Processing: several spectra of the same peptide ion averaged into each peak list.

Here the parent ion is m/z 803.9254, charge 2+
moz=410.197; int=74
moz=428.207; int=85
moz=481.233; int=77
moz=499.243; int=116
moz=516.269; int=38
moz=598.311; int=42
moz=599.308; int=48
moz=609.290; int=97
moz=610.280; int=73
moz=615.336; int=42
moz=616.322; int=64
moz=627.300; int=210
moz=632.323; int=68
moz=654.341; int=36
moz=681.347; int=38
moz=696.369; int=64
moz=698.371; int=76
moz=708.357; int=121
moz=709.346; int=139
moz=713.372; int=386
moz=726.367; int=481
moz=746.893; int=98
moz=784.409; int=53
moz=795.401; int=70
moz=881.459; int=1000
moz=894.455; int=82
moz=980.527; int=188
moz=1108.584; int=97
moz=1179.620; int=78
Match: EGLQAQVPAPPSGVEK 99%
PTMs: none
Molecular formula: C70H115N19O24
Cleavages seen: 8 of 15
Fragment assignments:
b4-18: 410.197
b4: 428.207
b5-18: 481.233
b5: 499.243
y6-18: 598.311
a6: 599.308
b6-18: 609.290
y6: 616.322
b6: 627.300
y13^2: 654.341
a7: 698.371
b7-18: 708.357
b7-17: 709.346
y7: 713.372
b7: 726.367
y8: 784.409
p-17^2: 795.401
y9: 881.459
b9: 894.455
y10: 980.527
y11: 1108.584
y12: 1179.620

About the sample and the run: Sampled organism(s): Zea mays. Precursors were fragmented using CID.